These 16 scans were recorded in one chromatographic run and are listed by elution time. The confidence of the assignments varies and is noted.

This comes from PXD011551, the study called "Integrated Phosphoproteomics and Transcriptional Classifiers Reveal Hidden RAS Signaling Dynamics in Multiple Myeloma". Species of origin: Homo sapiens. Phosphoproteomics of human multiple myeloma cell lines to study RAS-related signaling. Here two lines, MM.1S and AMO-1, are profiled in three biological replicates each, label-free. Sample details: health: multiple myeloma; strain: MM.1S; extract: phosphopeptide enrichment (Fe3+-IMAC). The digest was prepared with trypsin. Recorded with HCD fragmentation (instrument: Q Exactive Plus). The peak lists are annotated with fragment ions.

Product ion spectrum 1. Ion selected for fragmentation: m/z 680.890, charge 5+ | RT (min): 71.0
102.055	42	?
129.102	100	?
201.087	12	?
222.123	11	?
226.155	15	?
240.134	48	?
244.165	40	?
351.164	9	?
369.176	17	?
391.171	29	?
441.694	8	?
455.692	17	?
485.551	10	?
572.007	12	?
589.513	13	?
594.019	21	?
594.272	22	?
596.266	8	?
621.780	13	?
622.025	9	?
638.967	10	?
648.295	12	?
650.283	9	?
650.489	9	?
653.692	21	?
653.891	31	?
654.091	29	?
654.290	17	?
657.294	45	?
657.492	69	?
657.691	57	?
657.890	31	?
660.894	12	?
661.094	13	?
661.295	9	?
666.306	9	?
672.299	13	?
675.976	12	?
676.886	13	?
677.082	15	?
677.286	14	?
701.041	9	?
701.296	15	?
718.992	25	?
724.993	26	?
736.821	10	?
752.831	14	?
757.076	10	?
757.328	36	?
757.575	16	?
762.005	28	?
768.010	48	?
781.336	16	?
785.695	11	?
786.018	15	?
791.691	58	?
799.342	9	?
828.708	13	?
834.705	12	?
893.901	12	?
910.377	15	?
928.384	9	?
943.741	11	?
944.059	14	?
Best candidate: no reliable match

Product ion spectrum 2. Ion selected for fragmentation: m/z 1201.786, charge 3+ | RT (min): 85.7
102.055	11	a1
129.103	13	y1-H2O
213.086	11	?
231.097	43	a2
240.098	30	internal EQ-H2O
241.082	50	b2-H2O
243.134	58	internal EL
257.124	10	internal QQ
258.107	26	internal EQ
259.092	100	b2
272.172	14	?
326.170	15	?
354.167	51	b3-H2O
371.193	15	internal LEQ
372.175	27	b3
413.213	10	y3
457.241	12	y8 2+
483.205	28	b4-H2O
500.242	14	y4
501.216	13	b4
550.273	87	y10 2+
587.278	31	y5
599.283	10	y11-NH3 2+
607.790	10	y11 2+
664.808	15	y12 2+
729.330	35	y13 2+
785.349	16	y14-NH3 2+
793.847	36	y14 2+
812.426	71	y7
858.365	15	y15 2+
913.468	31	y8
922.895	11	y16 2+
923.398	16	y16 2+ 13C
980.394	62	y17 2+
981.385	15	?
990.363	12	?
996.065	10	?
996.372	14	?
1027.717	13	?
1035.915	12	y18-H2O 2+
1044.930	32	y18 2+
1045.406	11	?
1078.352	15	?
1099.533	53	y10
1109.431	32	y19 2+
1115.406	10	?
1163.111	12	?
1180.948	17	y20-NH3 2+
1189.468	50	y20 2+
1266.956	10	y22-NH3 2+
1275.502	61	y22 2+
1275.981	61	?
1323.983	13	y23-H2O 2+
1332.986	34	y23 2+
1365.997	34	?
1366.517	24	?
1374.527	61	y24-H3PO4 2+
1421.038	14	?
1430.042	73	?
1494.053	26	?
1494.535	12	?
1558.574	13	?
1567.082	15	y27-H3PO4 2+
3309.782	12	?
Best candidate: EELEQQT(ph)DGDC(cam)EEDEEEENDGETPKSSHEK at M+1 (confidence 0.98)
Modifications: phosphorylation on T7 and carbamidomethylation on C11; Formula: C137H209N38O72PS; Theoretical neutral mass: 3601.3319 Da; Backbone bonds with an ion: 21 of 29

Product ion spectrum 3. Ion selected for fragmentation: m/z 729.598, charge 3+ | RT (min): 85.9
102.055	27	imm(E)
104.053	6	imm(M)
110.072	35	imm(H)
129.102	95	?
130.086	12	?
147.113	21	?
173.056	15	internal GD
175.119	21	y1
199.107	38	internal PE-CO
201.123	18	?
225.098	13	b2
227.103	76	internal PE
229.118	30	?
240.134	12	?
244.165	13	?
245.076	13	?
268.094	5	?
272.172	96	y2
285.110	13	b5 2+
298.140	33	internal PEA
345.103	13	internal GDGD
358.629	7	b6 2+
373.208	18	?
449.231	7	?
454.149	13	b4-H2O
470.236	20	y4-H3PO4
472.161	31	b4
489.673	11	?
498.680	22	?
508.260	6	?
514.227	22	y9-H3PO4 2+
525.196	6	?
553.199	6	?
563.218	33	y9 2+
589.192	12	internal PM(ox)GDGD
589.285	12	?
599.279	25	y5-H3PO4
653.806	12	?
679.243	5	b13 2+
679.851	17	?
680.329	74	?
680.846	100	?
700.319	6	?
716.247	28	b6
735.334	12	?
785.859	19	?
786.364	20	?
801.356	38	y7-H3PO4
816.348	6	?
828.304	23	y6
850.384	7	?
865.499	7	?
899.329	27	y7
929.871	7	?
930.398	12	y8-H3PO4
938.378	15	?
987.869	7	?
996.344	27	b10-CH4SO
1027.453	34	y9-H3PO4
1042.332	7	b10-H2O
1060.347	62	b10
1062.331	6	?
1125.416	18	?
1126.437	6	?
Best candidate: HSC(cam)SPM(ox)GDGDPEAMEES(ph)PR at M+2 (confidence 0.99)
Modifications: carbamidomethylation on C3, oxidation on M6 and phosphorylation on S17; Formula: C81H126N25O38PS3; Theoretical neutral mass: 2183.7595 Da; Backbone bonds with an ion: 9 of 18

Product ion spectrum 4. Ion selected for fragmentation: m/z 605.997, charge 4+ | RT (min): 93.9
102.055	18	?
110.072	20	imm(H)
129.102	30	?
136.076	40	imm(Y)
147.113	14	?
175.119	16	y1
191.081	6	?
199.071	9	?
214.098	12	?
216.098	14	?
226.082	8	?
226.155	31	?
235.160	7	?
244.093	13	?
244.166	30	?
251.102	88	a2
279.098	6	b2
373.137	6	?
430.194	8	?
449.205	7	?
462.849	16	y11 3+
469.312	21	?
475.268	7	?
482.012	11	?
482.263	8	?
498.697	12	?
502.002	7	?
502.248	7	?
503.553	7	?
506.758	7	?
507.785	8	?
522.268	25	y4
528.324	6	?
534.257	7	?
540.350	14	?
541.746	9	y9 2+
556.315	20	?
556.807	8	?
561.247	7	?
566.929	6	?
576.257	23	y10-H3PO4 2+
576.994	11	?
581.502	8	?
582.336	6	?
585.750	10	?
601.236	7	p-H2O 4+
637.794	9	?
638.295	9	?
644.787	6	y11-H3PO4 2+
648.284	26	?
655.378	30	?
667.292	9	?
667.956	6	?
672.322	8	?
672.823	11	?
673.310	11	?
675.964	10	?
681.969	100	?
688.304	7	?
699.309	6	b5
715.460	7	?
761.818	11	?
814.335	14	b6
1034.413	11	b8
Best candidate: DYTYRDYGHS(ph)SSRDDYPSR at M+1 (confidence 0.80) / DYTYRDYGHSS(ph)SRDDYPSR at M+1 (confidence 0.10) / DYTYRDYGHSSS(ph)RDDYPSR at M+1 (confidence 0.05)

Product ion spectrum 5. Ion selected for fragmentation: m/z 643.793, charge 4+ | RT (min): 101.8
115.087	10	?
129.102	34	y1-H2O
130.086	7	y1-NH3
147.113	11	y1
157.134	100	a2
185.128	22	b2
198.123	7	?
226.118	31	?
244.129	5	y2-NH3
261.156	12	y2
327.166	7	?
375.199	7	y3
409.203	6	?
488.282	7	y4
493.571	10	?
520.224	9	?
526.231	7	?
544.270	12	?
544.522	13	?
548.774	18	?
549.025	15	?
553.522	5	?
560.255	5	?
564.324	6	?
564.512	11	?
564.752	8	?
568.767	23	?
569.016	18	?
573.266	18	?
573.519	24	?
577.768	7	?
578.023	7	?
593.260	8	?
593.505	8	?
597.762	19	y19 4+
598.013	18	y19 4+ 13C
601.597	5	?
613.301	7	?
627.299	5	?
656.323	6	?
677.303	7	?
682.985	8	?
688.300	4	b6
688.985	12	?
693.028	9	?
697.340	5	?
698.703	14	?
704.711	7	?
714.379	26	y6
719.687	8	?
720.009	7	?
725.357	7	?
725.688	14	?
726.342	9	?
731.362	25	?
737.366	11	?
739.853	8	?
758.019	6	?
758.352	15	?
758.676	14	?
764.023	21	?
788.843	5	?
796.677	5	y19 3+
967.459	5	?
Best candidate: ALPQT(ph)PRPRSRS(ph)PSS(ph)PELNNK (confidence 0.25) / ALPQTPRPRS(ph)RS(ph)PSS(ph)PELNNK (confidence 0.15) / ALPQTPRPRSRS(ph)PS(ph)S(ph)PELNNK (confidence 0.15) / ALPQT(ph)PRPRS(ph)RS(ph)PSSPELNNK (confidence 0.05) / other (confidence 0.40)

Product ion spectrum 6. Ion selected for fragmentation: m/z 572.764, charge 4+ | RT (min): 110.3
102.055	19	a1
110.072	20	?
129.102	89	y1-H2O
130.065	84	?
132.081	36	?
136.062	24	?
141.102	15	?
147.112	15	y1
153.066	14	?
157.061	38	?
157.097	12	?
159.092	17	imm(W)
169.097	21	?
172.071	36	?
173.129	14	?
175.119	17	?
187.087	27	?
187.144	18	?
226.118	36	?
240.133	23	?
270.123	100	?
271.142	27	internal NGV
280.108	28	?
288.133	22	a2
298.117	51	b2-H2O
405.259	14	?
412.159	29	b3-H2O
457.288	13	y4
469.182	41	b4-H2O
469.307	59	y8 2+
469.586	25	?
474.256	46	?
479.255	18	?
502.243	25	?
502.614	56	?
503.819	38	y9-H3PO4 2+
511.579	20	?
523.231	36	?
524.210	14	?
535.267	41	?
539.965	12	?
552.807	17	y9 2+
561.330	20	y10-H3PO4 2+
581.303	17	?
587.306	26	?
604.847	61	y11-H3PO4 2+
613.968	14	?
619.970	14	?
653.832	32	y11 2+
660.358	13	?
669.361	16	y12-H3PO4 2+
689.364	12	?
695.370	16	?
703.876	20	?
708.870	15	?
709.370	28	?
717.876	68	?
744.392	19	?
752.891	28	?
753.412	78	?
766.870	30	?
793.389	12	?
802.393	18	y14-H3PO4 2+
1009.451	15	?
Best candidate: EWNGVVS(ph)ESDS(ph)PVKRPGRK at M+1 (confidence 0.98)
Modifications: phosphorylation on S7 and phosphorylation on S11; Formula: C91H149N29O36P2; Theoretical neutral mass: 2286.0195 Da; Backbone bonds with an ion: 5 of 18

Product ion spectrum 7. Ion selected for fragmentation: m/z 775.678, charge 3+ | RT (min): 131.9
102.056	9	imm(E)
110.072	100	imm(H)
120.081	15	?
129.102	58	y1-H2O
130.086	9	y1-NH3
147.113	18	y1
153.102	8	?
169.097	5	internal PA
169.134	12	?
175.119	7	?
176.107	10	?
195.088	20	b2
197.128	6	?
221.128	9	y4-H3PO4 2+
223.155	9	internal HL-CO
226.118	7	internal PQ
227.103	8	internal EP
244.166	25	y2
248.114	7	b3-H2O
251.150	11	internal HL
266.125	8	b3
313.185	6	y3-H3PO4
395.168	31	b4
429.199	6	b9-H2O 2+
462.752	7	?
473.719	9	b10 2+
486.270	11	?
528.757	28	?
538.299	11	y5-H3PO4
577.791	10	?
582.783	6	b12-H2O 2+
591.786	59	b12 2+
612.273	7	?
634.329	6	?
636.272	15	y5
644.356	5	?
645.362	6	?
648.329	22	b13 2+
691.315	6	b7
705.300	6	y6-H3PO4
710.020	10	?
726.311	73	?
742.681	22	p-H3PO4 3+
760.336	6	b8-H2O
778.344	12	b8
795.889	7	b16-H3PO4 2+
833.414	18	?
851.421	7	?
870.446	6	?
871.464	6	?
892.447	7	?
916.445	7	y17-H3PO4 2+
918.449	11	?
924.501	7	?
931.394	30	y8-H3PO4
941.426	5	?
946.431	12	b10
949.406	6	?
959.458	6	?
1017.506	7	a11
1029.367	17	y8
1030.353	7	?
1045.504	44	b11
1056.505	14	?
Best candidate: HGAEPQASPAVHLPES(ph)PQS(ph)PK at M+1 (confidence 0.99)
Modifications: phosphorylation on S16 and phosphorylation on S19; Formula: C94H148N28O37P2; Theoretical neutral mass: 2323.0035 Da; Backbone bonds with an ion: 12 of 20

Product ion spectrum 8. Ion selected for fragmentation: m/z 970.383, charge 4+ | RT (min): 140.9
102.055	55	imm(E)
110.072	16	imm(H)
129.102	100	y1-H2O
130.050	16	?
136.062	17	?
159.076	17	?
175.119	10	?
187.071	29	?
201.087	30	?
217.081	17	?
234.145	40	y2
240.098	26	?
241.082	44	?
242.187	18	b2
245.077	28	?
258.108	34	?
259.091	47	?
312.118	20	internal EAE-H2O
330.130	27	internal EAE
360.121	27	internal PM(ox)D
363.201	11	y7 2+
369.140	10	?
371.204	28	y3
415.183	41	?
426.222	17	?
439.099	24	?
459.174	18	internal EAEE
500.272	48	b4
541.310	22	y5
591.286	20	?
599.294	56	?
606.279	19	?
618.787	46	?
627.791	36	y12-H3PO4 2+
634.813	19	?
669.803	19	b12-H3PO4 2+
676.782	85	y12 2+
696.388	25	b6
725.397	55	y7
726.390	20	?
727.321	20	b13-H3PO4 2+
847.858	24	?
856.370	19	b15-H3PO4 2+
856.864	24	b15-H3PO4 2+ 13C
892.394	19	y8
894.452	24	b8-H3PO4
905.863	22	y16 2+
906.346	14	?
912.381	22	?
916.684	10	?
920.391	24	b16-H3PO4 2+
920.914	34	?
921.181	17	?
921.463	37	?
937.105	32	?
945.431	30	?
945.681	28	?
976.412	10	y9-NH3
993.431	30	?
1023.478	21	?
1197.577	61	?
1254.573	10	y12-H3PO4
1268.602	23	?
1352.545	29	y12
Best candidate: IKEEPVS(ph)EEGEEDEEQEAEEEPM(ox)DTS(ph)PSGLHSK at M+2 (confidence 0.95)
Modifications: phosphorylation on S7, oxidation on M23 and phosphorylation on S26; Formula: C151H236N38O75P2S; Theoretical neutral mass: 3875.5017 Da; Backbone bonds with an ion: 10 of 32

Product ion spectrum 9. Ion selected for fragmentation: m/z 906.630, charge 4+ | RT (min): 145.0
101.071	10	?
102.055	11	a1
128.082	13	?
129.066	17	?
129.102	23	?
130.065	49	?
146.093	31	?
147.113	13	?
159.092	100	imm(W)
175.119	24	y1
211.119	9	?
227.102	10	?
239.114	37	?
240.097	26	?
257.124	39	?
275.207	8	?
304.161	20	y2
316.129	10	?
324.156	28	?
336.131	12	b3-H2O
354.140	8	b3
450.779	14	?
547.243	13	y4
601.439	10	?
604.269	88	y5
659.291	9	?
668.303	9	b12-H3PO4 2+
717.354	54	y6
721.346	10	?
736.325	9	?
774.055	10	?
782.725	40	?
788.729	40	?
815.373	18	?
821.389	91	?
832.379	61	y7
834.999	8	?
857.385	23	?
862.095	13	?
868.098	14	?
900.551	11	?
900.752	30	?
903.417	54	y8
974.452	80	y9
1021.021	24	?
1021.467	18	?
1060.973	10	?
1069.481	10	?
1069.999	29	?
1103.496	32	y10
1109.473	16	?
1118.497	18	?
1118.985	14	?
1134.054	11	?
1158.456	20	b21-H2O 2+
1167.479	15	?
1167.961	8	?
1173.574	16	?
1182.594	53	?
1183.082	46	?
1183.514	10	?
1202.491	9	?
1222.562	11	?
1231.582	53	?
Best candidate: ESHPHGVKRS(ph)AS(ph)PDDDLGSSNWEAADLGNEER at M+1 (confidence 0.45) / ESHPHGVKRSAS(ph)PDDDLGS(ph)SNWEAADLGNEER at M+1 (confidence 0.10) / ES(ph)HPHGVKRSAS(ph)PDDDLGSSNWEAADLGNEER at M+1 (confidence 0.10) / ESHPHGVKRSAS(ph)PDDDLGSS(ph)NWEAADLGNEER at M+1 (confidence 0.10) / other (confidence 0.25)

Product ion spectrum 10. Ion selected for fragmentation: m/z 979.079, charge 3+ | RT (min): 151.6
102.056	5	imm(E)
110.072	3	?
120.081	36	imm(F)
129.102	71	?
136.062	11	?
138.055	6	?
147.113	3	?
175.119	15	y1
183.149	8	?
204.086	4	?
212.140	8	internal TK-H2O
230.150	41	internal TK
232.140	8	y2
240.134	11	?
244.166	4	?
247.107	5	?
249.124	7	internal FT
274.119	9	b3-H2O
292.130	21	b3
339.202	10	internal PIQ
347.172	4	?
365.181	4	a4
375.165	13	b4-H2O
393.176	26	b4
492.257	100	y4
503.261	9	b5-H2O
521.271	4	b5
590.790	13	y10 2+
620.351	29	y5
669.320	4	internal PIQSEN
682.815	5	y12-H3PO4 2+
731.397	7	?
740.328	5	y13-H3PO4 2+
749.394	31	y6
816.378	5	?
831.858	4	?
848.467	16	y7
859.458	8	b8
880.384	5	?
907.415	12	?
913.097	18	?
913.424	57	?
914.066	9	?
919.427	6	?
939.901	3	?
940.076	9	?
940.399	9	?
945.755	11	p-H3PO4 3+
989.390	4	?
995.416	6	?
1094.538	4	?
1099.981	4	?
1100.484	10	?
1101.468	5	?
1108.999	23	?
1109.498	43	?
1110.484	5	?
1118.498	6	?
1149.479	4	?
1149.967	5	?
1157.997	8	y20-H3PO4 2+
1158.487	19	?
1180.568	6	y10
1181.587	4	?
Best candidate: SGFTKPIQSENS(ph)DS(ph)DSNMVEKPYGR at M+2 (confidence 0.50) / SGFTKPIQS(ph)ENSDS(ph)DSNMVEKPYGR at M+2 (confidence 0.45)

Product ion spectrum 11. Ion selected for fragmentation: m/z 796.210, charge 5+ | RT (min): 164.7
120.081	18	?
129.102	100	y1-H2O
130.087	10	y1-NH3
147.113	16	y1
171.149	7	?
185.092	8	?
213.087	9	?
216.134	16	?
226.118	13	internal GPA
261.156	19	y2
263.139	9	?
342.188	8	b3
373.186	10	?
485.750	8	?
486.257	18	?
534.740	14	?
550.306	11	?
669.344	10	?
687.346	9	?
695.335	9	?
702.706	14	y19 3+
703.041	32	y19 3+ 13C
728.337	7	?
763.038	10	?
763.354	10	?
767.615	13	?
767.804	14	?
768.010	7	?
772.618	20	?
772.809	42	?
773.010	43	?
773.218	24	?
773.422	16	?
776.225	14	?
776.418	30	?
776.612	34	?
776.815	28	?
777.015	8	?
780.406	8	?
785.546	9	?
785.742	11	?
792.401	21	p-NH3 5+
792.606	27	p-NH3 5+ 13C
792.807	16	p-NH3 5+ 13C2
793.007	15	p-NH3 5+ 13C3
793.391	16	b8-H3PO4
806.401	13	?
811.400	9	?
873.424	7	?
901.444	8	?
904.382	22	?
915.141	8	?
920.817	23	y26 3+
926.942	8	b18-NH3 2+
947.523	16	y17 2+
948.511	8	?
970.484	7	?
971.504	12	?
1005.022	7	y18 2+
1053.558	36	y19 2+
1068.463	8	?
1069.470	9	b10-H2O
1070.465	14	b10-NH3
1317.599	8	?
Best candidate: QGRPS(ph)PTSPVKPSSPASKPDGPAELPLTDREVEILNK at M+2 (confidence 0.25) / QGRPSPTS(ph)PVKPSSPASKPDGPAELPLTDREVEILNK at M+2 (confidence 0.15) / QGRPSPTSPVKPSS(ph)PASKPDGPAELPLTDREVEILNK at M+2 (confidence 0.10) / other (confidence 0.50)

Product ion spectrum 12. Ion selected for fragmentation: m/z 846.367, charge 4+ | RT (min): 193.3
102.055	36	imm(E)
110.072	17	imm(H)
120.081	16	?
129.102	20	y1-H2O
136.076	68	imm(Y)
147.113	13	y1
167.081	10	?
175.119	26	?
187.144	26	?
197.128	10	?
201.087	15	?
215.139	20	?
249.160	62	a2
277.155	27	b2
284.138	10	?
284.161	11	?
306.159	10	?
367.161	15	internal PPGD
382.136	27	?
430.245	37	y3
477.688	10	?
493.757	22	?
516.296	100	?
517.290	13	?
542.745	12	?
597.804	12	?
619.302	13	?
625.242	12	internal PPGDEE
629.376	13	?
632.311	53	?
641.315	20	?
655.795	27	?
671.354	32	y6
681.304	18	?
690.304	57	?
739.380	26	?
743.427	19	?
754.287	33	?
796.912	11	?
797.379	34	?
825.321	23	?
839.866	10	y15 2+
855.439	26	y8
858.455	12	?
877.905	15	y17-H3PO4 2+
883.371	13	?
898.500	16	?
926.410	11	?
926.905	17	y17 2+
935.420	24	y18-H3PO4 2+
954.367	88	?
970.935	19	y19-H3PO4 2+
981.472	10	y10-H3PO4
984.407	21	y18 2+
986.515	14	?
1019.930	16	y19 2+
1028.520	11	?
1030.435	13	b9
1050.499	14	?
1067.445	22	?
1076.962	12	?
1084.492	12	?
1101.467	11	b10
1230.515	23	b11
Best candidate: LYPPGDEEEAELADSSGLYHEGS(ph)PSPGSPWK at M+1 (confidence 0.85) / other (confidence 0.15)
Modifications: phosphorylation on S23; Formula: C146H210N35O56P; Theoretical neutral mass: 3380.4398 Da; Backbone bonds with an ion: 12 of 30

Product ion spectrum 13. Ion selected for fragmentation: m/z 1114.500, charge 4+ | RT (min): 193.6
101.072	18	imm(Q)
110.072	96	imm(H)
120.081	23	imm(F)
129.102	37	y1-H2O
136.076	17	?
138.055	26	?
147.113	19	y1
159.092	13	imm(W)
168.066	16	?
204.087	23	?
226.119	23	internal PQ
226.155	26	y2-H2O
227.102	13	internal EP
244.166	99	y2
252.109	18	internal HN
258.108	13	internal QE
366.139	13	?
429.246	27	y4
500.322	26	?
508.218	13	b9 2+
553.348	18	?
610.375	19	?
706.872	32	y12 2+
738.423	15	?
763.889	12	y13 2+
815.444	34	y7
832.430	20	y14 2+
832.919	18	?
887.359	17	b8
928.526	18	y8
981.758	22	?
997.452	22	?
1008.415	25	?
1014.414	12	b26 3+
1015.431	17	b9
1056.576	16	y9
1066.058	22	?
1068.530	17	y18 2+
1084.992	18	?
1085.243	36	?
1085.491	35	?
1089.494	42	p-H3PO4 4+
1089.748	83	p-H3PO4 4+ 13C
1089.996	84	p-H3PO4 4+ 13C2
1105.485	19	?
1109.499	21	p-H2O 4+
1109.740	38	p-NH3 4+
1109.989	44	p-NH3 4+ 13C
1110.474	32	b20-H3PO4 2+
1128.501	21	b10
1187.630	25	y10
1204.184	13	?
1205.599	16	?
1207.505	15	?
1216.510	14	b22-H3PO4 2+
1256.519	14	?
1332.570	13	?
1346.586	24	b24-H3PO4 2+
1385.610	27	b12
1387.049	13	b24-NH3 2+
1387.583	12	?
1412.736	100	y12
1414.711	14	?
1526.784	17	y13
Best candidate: ENSRPMGDQIQEPES(ph)EHGSEPDFLHNPQMQISWLGQPK at M+2 (confidence 0.55) / ENSRPMGDQIQEPESEHGS(ph)EPDFLHNPQMQISWLGQPK at M+2 (confidence 0.35)

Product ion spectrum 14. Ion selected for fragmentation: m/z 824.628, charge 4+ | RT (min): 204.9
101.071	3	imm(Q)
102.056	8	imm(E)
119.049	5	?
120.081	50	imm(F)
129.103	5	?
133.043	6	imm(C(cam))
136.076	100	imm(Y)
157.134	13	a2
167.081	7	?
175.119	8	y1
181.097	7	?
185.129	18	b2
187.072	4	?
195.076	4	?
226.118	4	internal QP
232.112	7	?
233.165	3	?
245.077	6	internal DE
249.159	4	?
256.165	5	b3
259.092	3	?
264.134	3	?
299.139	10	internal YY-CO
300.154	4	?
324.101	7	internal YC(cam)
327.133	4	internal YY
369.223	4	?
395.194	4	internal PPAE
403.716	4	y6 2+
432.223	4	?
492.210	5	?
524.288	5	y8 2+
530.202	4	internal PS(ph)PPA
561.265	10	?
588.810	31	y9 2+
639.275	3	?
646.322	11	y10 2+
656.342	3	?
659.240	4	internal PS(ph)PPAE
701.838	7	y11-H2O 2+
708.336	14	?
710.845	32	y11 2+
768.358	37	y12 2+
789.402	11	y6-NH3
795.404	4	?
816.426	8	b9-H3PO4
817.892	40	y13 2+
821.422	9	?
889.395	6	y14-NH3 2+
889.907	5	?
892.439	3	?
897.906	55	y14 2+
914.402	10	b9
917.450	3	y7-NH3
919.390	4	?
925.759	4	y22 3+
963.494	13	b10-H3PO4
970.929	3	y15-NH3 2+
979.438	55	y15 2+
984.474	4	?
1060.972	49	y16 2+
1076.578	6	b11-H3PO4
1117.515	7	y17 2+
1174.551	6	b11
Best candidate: ALAPS(ph)PPAEFIYYC(cam)VDEDELQPYTNRR at M+1 (confidence 0.99)
Modifications: phosphorylation on S5 and carbamidomethylation on C14; Formula: C144H213N36O49PS; Theoretical neutral mass: 3293.4740 Da; Backbone bonds with an ion: 16 of 26

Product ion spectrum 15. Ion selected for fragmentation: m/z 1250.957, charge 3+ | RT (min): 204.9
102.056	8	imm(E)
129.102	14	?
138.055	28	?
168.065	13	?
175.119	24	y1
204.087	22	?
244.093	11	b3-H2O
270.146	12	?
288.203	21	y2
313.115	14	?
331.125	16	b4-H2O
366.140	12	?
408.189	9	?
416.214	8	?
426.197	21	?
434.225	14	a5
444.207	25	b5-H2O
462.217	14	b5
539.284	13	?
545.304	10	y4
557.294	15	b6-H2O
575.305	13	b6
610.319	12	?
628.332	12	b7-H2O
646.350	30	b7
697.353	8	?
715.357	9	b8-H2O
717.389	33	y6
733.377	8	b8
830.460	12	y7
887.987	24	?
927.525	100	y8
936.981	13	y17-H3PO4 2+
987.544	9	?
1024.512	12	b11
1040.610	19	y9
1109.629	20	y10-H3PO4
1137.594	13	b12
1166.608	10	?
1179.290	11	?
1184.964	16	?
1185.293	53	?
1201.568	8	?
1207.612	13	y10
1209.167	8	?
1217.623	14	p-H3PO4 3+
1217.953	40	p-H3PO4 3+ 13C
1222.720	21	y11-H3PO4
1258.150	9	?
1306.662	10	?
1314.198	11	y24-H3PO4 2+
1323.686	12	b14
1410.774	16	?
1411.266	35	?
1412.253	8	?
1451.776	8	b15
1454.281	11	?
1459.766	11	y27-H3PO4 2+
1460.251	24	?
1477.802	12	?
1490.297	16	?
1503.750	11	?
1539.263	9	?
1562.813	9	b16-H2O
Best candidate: SSSSLLASPGHISVKEPTPSIAS(ph)DIS(ph)LPIATQELR at M+2 (confidence 0.55) / SSSSLLASPGHISVKEPTPS(ph)IASDIS(ph)LPIATQELR at M+2 (confidence 0.35) / SSSSLLASPGHISVKEPT(ph)PSIASDIS(ph)LPIATQELR at M+2 (confidence 0.05)

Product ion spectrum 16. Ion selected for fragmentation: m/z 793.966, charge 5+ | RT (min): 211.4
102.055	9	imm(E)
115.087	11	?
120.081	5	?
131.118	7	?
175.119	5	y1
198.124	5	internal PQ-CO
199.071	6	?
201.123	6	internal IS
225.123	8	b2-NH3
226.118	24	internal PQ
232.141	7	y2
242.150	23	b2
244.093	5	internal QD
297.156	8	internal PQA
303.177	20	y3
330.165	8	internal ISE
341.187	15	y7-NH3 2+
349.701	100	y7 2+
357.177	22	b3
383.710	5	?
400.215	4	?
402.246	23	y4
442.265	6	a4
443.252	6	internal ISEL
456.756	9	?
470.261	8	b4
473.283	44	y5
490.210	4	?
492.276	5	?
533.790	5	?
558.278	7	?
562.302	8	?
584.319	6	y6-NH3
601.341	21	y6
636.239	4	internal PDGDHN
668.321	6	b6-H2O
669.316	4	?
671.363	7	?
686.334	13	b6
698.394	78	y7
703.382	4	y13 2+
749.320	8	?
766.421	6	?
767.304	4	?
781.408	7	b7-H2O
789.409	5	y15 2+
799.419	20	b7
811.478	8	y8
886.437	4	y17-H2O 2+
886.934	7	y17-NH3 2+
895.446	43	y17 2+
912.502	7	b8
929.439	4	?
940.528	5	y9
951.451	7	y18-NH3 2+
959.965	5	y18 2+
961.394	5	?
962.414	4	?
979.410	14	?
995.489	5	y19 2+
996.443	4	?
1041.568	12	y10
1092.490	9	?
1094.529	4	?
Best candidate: LQDISELLAT(ph)GAGLS(ph)ESEAEPDGDHNITELPQAVAGR at M+2 (confidence 0.45) / LQDISELLAT(ph)GAGLSES(ph)EAEPDGDHNITELPQAVAGR at M+2 (confidence 0.35) / LQDISELLATGAGLS(ph)ES(ph)EAEPDGDHNITELPQAVAGR at M+2 (confidence 0.20)